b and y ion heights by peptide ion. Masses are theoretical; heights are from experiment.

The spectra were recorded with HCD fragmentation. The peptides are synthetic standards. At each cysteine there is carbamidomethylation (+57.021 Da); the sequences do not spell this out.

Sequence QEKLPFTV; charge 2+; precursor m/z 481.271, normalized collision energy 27
118.0863,61 y1; 219.1339,100 y2; 258.1085,9 b2; 422.7318,26 b7++; 463.2551,48 y4; 743.4086,26 b6; 844.4564,17 b7

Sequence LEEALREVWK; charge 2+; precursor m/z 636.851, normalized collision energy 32
147.1128,56 y1; 243.1339,59 b2; 333.1921,60 y2; 372.1765,14 b3; 415.7478,2 y6++; 421.2243,8 b7++; 432.2605,9 y3; 443.2137,7 b4
451.2664,10 y7++; 470.7585,2 b8++; 515.7877,37 y8++; 561.3031,6 y4; 563.7982,6 b9++; 580.3090,37 y9++; 712.3988,7 b6; 717.4042,13 y5
830.4883,18 y6; 841.4414,37 b7; 901.5254,32 y7; 940.5098,100 b8; 1030.5680,75 y8; 1126.5891,58 b9; 1159.6106,25 y9

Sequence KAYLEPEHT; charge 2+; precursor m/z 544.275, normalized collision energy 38
120.0655,10 y1; 200.1394,17 b2; 257.1244,87 y2; 363.2027,10 b3; 386.1670,8 y3; 476.2867,8 b4; 483.2198,100 y4; 484.7455,5 b8++
605.3293,20 b5; 612.2624,10 y5; 725.3464,12 y6; 831.4247,22 b7; 888.4098,17 y7; 959.4469,17 y8

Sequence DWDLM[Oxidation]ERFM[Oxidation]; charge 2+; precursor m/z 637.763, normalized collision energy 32
166.0532,30 y1; 302.1135,77 b2; 313.1216,16 y2; 373.1540,3 y5++; 417.1405,82 b3; 429.6960,4 y6++; 469.2228,23 y3; 530.2245,8 b4
580.2492,9 y8++; 598.2654,55 y4; 677.2599,2 b5; 745.3008,70 y5; 858.3848,46 y6; 973.4117,100 y7; 1109.4720,3 b8

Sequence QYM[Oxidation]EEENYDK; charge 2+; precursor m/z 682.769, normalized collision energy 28
147.1128,29 y1; 262.1397,45 y2; 292.1292,14 b2; 425.2031,27 y3; 439.1646,7 b3; 537.2083,29 y8++; 539.2460,38 y4; 568.2072,1 b4
618.7399,11 y9++; 668.2886,56 y5; 697.2498,1 b5; 797.3312,59 y6; 826.2924,1 b6; 926.3738,100 y7; 1073.4092,55 y8; 1218.4255,3 b9
1236.4725,8 y9

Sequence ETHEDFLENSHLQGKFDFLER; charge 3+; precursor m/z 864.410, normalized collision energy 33
175.1190,61 y1; 368.1565,31 b3; 417.2456,8 y3; 497.1991,13 b4; 564.3140,95 y4; 612.2260,16 b5; 626.8379,9 y10++; 670.2811,9 b11++
679.3409,17 y5; 695.3673,28 y11++; 738.8834,16 y12++; 759.2944,19 b6; 795.9048,21 y13++; 826.4094,44 y6; 860.4261,19 y14++; 872.3785,7 b7
916.9681,28 y15++; 954.5043,17 y7; 990.5023,26 y16++; 1001.4211,14 b8; 1011.5258,99 y8; 1048.0157,64 y17++; 1112.5371,54 y18++; 1115.4640,7 b9
1139.5844,100 y9; 1181.0665,11 y19++; 1202.4960,12 b10; 1252.6685,62 y10; 1389.7274,9 y11; 1590.8024,8 y13